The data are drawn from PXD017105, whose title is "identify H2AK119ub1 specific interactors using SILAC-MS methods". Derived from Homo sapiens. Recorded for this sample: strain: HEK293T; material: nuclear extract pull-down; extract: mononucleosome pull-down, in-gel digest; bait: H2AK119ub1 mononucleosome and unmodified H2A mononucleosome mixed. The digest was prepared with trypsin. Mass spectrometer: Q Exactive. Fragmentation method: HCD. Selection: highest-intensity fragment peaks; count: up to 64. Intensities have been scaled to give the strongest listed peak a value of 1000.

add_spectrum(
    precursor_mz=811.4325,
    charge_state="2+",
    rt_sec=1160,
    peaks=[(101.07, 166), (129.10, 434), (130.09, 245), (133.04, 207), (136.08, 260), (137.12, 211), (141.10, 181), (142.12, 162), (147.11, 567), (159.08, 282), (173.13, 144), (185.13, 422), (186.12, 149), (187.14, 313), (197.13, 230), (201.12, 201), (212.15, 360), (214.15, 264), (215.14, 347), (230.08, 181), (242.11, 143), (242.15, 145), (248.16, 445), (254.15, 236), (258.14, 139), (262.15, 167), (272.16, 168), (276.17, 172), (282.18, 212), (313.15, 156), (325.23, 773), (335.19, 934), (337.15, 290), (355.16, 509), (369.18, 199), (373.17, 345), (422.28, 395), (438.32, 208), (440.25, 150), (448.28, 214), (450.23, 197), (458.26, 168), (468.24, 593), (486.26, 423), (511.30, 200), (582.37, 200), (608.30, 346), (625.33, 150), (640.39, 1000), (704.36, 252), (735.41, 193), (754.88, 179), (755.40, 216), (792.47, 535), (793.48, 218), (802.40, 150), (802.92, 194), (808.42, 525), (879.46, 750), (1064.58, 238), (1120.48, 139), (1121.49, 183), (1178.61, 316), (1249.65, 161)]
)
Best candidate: LTGTANK[Carbamidomethyl]ASLC[Carbamidomethyl]ISTK (fairly confident)
Mods: carbamidomethylation on K7 and carbamidomethylation on C11 | Molecular formula: C67H120N20O24S | Calculated monoisotopic mass: 1620.8505 Da | Precursor error: -0.0 ppm | Share of listed intensity explained: 39% | Bond coverage: 12 of 14 | Protein: Poly [ADP-ribose] polymerase 1 (PARP1, P09874) | Organism: Homo sapiens | Precursor neutral mass: 1620.850 Da
Matched peaks: 147.11 y1; 248.16 y2; 335.19 y3; 448.28 y4; 608.30 y5; 808.42 y7; 879.46 y8; 1064.58 y9; 1178.61 y10; 1249.65 y11; 625.33 y11++; 704.36 y13++; 215.14 b2; 272.16 b3; 129.10 y1-H2O; 130.09 y1-NH3; 197.13 b2-H2O; 254.15 b3-H2O; 187.14 a2; 802.92 parent-NH3++; 133.04 immonium C(cam)